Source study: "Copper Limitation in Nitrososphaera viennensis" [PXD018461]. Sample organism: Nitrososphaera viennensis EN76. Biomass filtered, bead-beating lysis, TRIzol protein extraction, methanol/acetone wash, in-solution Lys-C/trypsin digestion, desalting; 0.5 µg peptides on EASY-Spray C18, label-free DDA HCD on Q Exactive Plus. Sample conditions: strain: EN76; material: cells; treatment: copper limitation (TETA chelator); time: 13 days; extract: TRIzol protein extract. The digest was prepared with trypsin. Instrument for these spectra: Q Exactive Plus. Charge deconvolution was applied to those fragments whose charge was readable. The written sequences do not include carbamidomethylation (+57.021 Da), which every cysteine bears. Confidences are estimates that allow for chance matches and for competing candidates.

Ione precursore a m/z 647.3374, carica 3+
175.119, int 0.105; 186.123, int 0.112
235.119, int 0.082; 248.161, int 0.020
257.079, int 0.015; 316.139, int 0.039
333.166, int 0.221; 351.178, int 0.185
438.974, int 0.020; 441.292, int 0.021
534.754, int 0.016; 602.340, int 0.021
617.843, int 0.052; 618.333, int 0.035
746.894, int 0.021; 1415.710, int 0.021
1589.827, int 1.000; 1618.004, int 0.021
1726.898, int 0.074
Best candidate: NVHPTVIIEGYDRAAER
Confidence: 90%
Mods: none | Formula: C84H134N26O27 | Calculated monoisotopic mass: 1938.9912 Da | Error: -0.4 ppm | Share of listed intensity explained: 87% | Residues the ladder does not order: N1-V2, T5-D12, R13-E16
Fragment matches: {"y1": 175.12, "a2": 186.12, "int(HP)": 235.12, "b3-H2O": 333.17, "b3": 351.18, "y5": 602.34, "y13++": 746.89, "y14": 1589.83, "y15": 1726.90}